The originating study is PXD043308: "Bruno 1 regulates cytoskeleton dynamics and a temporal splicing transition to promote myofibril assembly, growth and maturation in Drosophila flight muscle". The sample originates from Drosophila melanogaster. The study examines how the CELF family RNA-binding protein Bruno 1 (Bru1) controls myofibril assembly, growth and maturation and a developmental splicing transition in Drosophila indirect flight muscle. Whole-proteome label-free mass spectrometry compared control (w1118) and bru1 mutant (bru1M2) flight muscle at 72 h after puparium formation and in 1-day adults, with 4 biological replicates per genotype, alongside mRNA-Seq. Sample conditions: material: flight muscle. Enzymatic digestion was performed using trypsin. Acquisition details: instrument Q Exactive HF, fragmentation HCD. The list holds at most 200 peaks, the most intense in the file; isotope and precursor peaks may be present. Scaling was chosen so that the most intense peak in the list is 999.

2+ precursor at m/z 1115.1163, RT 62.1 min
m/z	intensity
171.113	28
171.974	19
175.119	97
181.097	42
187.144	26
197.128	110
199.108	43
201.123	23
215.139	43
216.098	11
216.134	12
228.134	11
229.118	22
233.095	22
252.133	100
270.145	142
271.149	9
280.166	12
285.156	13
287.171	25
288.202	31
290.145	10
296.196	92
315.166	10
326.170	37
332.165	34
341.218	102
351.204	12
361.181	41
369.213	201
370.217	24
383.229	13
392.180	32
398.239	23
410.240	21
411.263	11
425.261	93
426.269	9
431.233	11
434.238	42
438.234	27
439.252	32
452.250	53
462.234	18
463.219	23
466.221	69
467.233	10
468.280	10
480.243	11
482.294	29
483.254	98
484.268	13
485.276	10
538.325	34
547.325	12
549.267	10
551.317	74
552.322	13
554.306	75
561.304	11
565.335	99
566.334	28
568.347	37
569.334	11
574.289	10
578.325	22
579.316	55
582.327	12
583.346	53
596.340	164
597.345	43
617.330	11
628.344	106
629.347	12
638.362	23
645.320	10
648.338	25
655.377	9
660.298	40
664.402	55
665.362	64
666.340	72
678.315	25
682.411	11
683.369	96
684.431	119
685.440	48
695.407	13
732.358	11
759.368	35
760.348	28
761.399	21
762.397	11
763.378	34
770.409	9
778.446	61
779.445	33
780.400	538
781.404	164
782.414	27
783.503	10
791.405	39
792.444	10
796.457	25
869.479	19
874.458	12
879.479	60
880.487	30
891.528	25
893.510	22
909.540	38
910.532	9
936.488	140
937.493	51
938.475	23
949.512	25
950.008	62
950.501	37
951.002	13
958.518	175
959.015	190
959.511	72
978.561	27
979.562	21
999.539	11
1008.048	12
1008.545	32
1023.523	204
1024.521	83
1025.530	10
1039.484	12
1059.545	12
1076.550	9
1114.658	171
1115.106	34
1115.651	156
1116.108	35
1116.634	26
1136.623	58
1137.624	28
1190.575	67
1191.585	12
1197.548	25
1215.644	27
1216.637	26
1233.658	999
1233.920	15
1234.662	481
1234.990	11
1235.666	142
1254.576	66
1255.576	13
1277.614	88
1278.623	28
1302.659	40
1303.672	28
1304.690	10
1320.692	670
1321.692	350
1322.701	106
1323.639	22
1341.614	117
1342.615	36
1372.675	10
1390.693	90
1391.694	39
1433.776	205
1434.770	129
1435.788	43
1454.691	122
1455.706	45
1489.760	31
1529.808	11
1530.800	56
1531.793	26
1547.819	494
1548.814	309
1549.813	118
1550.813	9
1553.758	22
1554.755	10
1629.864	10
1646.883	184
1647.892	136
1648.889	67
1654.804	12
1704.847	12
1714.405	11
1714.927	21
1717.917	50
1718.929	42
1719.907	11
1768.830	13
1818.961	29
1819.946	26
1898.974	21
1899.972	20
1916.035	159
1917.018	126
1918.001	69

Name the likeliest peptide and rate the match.
ITVPTAVNLSPISGVPEEHIR
Confidence: high, 99%

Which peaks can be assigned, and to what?
175.119 (y1), 288.202 (y2), 425.261 (y3), 554.306 (y4), 780.400 (y6), 879.479 (y7), 936.488 (y8), 1023.523 (y9), 1233.658 (y11), 617.330 (y11^2+), 1320.692 (y12), 1433.776 (y13), 1547.819 (y14), 1646.883 (y15), 1717.917 (y16), 1818.961 (y17), 1916.035 (y18), 958.518 (y18^2+), 1008.048 (y19^2+), 215.139 (b2), 411.263 (b4), 583.346 (b6), 682.411 (b7), 796.457 (b8), 909.540 (b9), 763.378 (y6-NH3), 1215.644 (y11-H2O), 1529.808 (y14-H2O), 1530.800 (y14-NH3), 1629.864 (y15-NH3), 949.512 (y18-H2O^2+), 950.008 (y18-NH3^2+), 999.539 (y19-NH3^2+), 197.128 (b2-H2O), 296.196 (b3-H2O), 565.335 (b6-H2O), 664.402 (b7-H2O), 778.446 (b8-H2O), 891.528 (b9-H2O), 978.561 (b10-H2O), 187.144 (a2), 171.113 (internal AV), 181.097 (internal PT-H2O), 199.108 (internal PT), 201.123 (internal TV), 228.134 (internal NL), 252.133 (internal PTA-H2O), 270.145 (internal PTA), 285.156 (internal AVN), 315.166 (internal NLS), 326.170 (internal VPE), 369.213 (internal VPTA), 398.239 (internal AVNL), 483.254 (internal PTAVN), 551.317 (internal PISGVP), 596.340 (internal PTAVNL), 271.149 (internal PTA isotope), 370.217 (internal VPTA isotope), 426.269 (y3 isotope), 552.322 (internal PISGVP isotope), 566.334 (b6-H2O isotope), 597.345 (internal PTAVNL isotope), 779.445 (b8-H2O isotope), 781.404 (y6 isotope), 782.414 (y6 2nd isotope), 880.487 (y7 isotope), 937.493 (y8 isotope), 959.015 (y18^2+ isotope), 959.511 (y18^2+ 2nd isotope), 979.562 (b10-H2O isotope), 1024.521 (y9 isotope), 1025.530 (y9 2nd isotope), 1216.637 (y11-H2O isotope), 1234.662 (y11 isotope), 1235.666 (y11 2nd isotope), 1321.692 (y12 isotope), 1322.701 (y12 2nd isotope), 1434.770 (y13 isotope), 1531.793 (y14-NH3 isotope), 1548.814 (y14 isotope), 1549.813 (y14 2nd isotope), 1550.813 (y14 3rd isotope), 1647.892 (y15 isotope), 1648.889 (y15 2nd isotope), 1718.929 (y16 isotope)

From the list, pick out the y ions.
y1, y2, y3, y4, y6, y7, y8, y9, y11, y12, y13, y14, y15, y16, y17, y18 and y19.

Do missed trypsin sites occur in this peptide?
No, none.

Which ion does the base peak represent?
What appears at m/z 1233.658 is y11, namely the last 11 residues (PISGVPEEHIR), charge 1+.

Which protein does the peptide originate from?
NADH dehydrogenase [ubiquinone] iron-sulfur protein 4, mitochondrial (ND-18, Q9VWI0), residues 60 to 80.